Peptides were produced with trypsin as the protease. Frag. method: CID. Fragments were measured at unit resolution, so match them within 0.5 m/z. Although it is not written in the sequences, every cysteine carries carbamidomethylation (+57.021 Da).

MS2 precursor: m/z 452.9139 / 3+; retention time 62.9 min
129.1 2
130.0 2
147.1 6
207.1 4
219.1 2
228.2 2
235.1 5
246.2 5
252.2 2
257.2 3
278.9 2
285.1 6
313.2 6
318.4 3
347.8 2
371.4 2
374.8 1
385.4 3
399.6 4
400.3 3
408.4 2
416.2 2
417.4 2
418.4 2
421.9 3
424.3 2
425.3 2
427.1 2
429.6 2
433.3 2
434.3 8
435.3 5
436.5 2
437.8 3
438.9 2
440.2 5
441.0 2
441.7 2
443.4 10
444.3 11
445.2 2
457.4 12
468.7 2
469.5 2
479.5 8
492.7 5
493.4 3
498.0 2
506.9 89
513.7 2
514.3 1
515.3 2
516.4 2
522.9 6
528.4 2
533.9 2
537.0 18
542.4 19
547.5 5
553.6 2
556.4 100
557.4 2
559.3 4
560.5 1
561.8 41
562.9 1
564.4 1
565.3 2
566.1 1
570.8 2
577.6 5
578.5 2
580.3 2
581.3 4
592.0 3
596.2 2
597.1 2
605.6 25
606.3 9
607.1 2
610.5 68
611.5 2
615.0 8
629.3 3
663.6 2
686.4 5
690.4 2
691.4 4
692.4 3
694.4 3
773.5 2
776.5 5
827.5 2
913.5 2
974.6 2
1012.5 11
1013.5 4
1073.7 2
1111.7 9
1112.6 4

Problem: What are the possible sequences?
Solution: HFDRIEDVVVK
Posterior probability: 99%

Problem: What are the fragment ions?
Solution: 147.1 is y1; 246.2 is y2; 444.3 is y4; 559.3 is y5; 479.5 is y8²⁺; 537.0 is y9²⁺; 610.5 is y10²⁺; 285.1 is b2; 457.4 is b7²⁺; 1012.5 is b8; 506.9 is b8²⁺; 1111.7 is b9; 556.4 is b9²⁺; 605.6 is b10²⁺; 228.2 is y2-H2O; 542.4 is y5-NH3; 257.2 is a2; 445.2 is y4+i; 1013.5 is b8+i; 1112.6 is b9+i